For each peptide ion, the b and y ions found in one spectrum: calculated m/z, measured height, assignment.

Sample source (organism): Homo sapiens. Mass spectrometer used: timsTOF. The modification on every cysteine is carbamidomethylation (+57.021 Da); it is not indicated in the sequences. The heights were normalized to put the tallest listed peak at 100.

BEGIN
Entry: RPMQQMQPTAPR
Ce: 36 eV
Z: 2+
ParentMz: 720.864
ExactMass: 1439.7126
#m/z	abundance [%]	assignment
800.408	100	y7
541.309	80	y5
641.319	57	b5
1284.619	51	y11
1056.526	50	y9
900.418	46	b7
END

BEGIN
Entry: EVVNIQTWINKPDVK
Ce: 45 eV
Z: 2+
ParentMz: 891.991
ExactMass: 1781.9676
#m/z	abundance [%]	assignment
229.118	100	b2
586.356	70	y5
328.187	62	b3
442.230	60	b4
1228.668	56	y10
813.483	55	y7
555.314	54	b5
970.499	52	b8
700.399	46	y6
683.372	40	b6
999.562	40	y8
1100.610	39	y9
458.261	37	y4
1341.753	19	y11
END

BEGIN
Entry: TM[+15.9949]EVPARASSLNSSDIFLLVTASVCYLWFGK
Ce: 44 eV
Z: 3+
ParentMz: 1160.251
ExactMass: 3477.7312
#m/z	abundance [%]	assignment
1160.588	100	y20^2
1046.494	40	b10
1159.560	39	y9
1160.596	39	b22^2
1417.731	34	y25^2
828.945	27	y14^2
1072.528	25	y8
911.936	10	b17^2
END

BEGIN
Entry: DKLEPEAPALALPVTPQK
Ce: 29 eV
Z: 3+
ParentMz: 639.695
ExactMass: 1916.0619
#m/z	abundance [%]	assignment
669.393	100	y6
335.200	83	y6^2
567.848	67	y11^2
568.303	65	b11^2
532.785	57	b10^2
473.272	53	y4
372.224	42	y3
1135.599	35	b11
783.388	32	b7
853.514	31	y8
951.478	27	b9
1064.562	27	b10
572.340	25	y5
712.351	25	b6
782.477	15	y7
837.477	6	y16^2
END

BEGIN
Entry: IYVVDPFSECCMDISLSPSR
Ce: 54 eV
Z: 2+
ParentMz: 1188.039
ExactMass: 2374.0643
#m/z	abundance [%]	assignment
277.155	100	b2
590.318	85	b5
376.223	43	b3
646.352	39	y6
359.204	37	y3
559.320	36	y5
446.236	35	y4
1541.639	32	y13
759.436	28	y7
921.472	27	b8
475.292	22	b4
END

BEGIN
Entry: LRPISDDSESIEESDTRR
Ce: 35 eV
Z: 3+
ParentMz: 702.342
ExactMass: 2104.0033
#m/z	abundance [%]	assignment
892.412	100	y7
547.295	87	y4
546.768	71	y9^2
654.805	71	y11^2
270.192	59	b2
480.329	56	b4
797.415	45	b7
918.416	43	y16^2
1013.490	40	b9
682.388	38	b6
1100.522	27	b10
1213.606	20	b11
712.318	18	y12^2
996.467	18	y17^2
END

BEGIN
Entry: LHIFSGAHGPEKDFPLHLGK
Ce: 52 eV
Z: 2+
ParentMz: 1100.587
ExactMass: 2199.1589
#m/z	abundance [%]	assignment
454.277	100	y4
655.356	74	b6
811.482	64	y7
863.452	49	b8
1337.721	43	y12
511.303	41	b4
251.150	41	b2
364.234	34	b3
664.414	33	y6
END

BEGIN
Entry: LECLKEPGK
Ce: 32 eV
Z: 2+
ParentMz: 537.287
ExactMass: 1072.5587
#m/z	abundance [%]	assignment
243.134	100	b2
403.165	98	b3
301.187	85	y3
671.409	85	y6
831.439	79	y7
516.249	58	b4
END

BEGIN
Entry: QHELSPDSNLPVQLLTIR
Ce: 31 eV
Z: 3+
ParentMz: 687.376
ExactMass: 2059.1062
#m/z	abundance [%]	assignment
1121.522	100	b10
470.303	85	y8^2
779.897	80	b14^2
508.251	75	b4
894.395	66	b8
939.599	66	y8
807.363	54	b7
1008.438	54	b9
595.283	52	b5
743.477	52	y6
395.167	45	b3
842.546	44	y7
615.419	41	y5
502.335	24	y4
1166.726	9	y10
END

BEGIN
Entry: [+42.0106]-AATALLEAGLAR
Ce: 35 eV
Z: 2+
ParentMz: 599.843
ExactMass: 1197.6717
#m/z	abundance [%]	assignment
616.341	100	y6
487.299	97	y5
729.425	84	y7
359.240	69	y3
416.262	51	y4
470.261	44	b5
953.530	44	b10
357.177	42	b4
583.345	37	b6
286.140	37	b3
913.547	37	y9
842.509	35	y8
1014.594	24	y10
1085.631	16	y11
712.388	5	b7
END

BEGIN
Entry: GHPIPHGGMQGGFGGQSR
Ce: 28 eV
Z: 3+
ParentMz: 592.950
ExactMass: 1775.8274
#m/z	abundance [%]	assignment
791.881	100	y16^2
686.812	65	y14^2
765.364	64	y8
447.215	46	y9^2
651.321	46	y6
506.743	46	b10^2
405.224	40	b4
502.277	40	b5
638.286	36	y13^2
743.354	33	y15^2
504.252	32	y5
447.231	32	y4
1012.478	30	b10
637.298	28	b13^2
1372.618	24	y14
708.342	24	y7
1081.484	23	y11
535.253	20	b11^2
563.764	19	b12^2
893.422	19	y9
1138.506	17	y12
541.246	14	y11^2
292.140	12	b3
884.420	11	b9
END

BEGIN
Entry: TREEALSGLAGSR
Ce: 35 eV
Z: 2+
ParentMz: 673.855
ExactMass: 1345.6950
#m/z	abundance [%]	assignment
760.431	100	y8
957.500	94	b9
1089.553	93	y11
516.241	75	b4
960.511	73	y10
587.278	69	b5
1028.537	63	b10
387.199	62	b3
844.416	59	b8
700.362	58	b6
831.468	55	y9
560.315	23	y6
END

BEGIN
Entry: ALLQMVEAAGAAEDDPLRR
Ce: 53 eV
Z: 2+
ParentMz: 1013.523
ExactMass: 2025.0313
#m/z	abundance [%]	assignment
541.357	100	y4
656.380	76	b6
656.384	73	y5
557.312	58	b5
971.490	56	y8
426.271	43	b4
1170.586	40	y11
1099.549	39	y10
298.213	34	b3
1055.555	25	b11
856.460	23	b8
END

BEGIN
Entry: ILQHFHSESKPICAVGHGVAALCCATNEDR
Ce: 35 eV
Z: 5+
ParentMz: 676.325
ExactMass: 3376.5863
#m/z	abundance [%]	assignment
705.316	100	y6
634.279	71	y5
1177.115	71	b22^2
776.420	63	b6
432.230	62	b7^2
709.383	62	b12^2
604.315	54	b10^2
227.175	53	b2
639.361	52	b5
902.962	51	b16^2
1120.573	44	b21^2
533.231	42	y4
419.188	38	y3
1000.002	37	b18^2
355.234	31	b3
290.146	30	y2
865.347	30	y7
1301.594	29	y24^2
1025.378	27	y8
863.452	19	b7
992.495	17	b8
END